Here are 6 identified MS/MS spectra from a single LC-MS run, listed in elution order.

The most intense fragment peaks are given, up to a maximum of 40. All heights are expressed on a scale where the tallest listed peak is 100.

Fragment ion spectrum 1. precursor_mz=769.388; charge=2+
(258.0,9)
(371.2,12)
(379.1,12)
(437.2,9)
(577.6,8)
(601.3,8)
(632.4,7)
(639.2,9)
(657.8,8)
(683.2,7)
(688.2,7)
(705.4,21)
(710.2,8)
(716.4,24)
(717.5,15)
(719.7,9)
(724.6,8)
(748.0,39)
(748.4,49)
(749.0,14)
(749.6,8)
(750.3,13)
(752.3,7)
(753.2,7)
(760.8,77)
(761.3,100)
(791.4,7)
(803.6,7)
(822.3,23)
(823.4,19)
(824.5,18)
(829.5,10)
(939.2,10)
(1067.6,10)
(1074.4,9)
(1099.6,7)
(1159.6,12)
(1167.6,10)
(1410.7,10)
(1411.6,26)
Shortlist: {"KEITEDLSNEMTK": "confident, 99%"}
Taxon: Desulfococcus multivorans
Measured neutral mass: 1536.761 Da
Order not fixed by the main ion series: T4-E5, S8-E10, M11-K13
Peak identities:
| m/z | ion |
|---|---|
| 761.3 | parent-NH3 2+ |
| 760.8 | parent-H2O 2+ |
| 716.4 | b6 |
| 822.3 | y7 |
| 705.4 | y12 2+ |
| 371.2 | b3 |
| 1159.6 | b10 |
| 379.1 | y3 |
| 1167.6 | y10 |
| 829.5 | b7 |
| 258.0 | b2 |
| 601.3 | b5 |
| 688.2 | a6 |

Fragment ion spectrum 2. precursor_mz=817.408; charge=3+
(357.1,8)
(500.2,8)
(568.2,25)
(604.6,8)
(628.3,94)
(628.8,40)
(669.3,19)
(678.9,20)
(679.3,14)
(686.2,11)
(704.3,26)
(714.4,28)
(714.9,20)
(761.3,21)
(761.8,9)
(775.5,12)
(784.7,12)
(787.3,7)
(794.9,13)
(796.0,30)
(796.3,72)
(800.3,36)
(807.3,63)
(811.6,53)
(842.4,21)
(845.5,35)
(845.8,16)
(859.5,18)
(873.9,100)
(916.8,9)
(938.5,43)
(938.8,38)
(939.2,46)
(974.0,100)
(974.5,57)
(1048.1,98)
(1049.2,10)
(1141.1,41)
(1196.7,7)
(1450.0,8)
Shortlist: {"VAGEFAEGVYATGPQDTSKNPIAK": "fairly confident, 90%"}
Taxon: Desulfococcus multivorans
Measured neutral mass: 2449.202 Da
Order not fixed by the main ion series: A2-E4, G13-K24
Peak identities:
| m/z | ion |
|---|---|
| 974.0 | y19 2+ |
| 873.9 | y17 2+ |
| 628.3 | y12 2+ |
| 796.3 | y15 2+ |
| 811.6 | parent-H2O 3+ |
| 938.5 | y18 2+ |
| 845.5 | y16 2+ |
| 714.4 | y14 2+ |
| 704.3 | b7 |
| 761.3 | b8 |
| 842.4 | b9-H2O |
| 678.9 | y13 2+ |
| 784.7 | y23 3+ |
| 686.2 | b7-H2O |
| 357.1 | b4 |

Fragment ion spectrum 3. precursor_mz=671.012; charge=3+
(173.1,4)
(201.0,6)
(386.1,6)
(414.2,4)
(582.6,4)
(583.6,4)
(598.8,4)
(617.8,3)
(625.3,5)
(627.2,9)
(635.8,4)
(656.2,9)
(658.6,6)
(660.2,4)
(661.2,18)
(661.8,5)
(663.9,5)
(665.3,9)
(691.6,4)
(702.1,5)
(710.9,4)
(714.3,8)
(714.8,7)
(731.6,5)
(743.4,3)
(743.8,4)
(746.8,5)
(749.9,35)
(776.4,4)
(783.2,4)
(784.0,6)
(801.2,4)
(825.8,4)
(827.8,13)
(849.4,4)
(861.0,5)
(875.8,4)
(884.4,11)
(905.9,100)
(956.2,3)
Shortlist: {"TVNVVASSEDRDFAYIPK": "confident, 99%"}
Taxon: Desulfococcus multivorans
Measured neutral mass: 2010.014 Da
Order not fixed by the main ion series: T1-V2, N3-V4, E9-F13, A14-Y15, P17-K18
Peak identities:
| m/z | ion |
|---|---|
| 905.9 | y16 2+ |
| 749.9 | y13 2+ |
| 827.8 | b15 2+ |
| 884.4 | b16 2+ |
| 665.3 | parent-H2O 3+ |
| 627.2 | y10 2+ |
| 714.3 | y12 2+ |
| 173.1 | a2 |
| 710.9 | b13 2+ |
| 414.2 | b4 |

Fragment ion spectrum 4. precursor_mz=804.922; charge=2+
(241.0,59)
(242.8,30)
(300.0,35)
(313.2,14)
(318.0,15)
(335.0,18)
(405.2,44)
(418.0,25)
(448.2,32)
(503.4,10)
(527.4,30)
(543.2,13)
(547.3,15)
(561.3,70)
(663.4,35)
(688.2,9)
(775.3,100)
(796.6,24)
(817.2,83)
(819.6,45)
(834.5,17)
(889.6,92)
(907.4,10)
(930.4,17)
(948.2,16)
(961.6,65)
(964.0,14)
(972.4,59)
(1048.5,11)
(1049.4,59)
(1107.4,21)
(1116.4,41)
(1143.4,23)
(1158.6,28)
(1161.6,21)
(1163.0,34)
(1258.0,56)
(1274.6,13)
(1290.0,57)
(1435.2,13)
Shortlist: {"FTALQSGEIDVLC[+57.0215]R": "confident, 99%"}
Taxon: Desulfococcus multivorans
Measured neutral mass: 1607.829 Da
Order not fixed by the main ion series: F1-A3, L4-Q5, G7-E8, I9-D10, C13-R14
Peak identities:
| m/z | ion |
|---|---|
| 775.3 | y6 |
| 561.3 | b5 |
| 961.6 | y8 |
| 1290.0 | y11 |
| 405.2 | a4 |
| 448.2 | y3 |
| 1158.6 | y10-H2O |
| 1143.4 | b11-H2O |
| 1161.6 | b11 |
| 335.0 | y2 |
| 834.5 | b8 |
| 930.4 | b9-NH3 |
| 547.3 | y4 |
| 318.0 | y2-NH3 |
| 1274.6 | b12 |
| 543.2 | b5-H2O |
| 1048.5 | y9 |
| 688.2 | b7-NH3 |

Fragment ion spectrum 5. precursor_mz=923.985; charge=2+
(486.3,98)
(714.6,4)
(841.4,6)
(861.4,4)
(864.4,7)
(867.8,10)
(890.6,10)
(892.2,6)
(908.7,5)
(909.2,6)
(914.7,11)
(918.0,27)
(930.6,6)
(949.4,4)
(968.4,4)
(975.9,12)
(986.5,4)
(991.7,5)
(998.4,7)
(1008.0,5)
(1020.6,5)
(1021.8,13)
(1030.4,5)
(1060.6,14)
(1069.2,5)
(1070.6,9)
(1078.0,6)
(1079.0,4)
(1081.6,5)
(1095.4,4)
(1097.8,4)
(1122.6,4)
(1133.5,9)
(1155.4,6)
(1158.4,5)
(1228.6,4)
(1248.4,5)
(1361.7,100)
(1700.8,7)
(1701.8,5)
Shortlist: {"DILLEASDEFDIPEIK": "fairly confident, 90%"}
Taxon: Desulfococcus multivorans
Measured neutral mass: 1845.955 Da
Order not fixed by the main ion series: D1-E9, P13-I15
Peak identities:
| m/z | ion |
|---|---|
| 1361.7 | b12 |
| 486.3 | y4 |
| 914.7 | parent-H2O 2+ |
| 1133.5 | b10 |
| 1700.8 | b15 |
| 1248.4 | b11 |
| 1701.8 | b15 isotope |
| 861.4 | y7 |
| 968.4 | b9-H2O |
| 986.5 | b9 |

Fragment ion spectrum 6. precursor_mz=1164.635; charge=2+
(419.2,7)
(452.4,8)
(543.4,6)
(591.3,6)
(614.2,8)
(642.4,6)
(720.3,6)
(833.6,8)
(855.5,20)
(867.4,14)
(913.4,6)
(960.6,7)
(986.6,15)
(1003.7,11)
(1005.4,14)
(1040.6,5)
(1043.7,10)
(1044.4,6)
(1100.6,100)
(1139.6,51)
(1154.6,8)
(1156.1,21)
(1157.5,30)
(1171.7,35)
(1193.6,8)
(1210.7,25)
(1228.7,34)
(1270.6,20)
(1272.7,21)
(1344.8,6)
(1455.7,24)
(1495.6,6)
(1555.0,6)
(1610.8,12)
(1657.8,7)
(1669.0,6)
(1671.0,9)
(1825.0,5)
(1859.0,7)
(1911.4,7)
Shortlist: {"ELGGFGVNVNAVAPGLIETAMLR": "confident, 99%"}
Taxon: Desulfococcus multivorans
Measured neutral mass: 2327.255 Da
Order not fixed by the main ion series: E1-L2, G3-F5, G6-V7, N10-A11, G15-L16, T19-A20, M21-R23
Peak identities:
| m/z | ion |
|---|---|
| 1100.6 | y10 |
| 1139.6 | b12-H2O |
| 1171.7 | y11 |
| 1228.7 | b13 |
| 1157.5 | b12 |
| 1210.7 | b13-H2O |
| 1455.7 | y14 |
| 855.5 | b9-H2O |
| 1270.6 | y12 |
| 986.6 | y9-NH3 or y19 2+ |
| 1003.7 | y9 |
| 1043.7 | y21 2+ |
| 1154.6 | y11-NH3 |
| 833.6 | y7 |
| 419.2 | y3 |
| 1495.6 | b16 |
| 913.4 | y18 2+ |
| 720.3 | y6 |
| 543.4 | b6-H2O |
| 591.3 | y5 |
| 1555.0 | y15 |
| 642.4 | b7-H2O |
| 1669.0 | y16 |
| 1040.6 | b11-H2O |
| 1825.0 | y18 |

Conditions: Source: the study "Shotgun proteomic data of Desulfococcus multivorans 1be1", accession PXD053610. The sample derives from Desulfococcus multivorans DSM 2059. The digesting enzyme was trypsin. Analysis was carried out on Bruker Daltonics amaZon series. Low-resolution MS/MS; allow 0.5 m/z on fragment masses.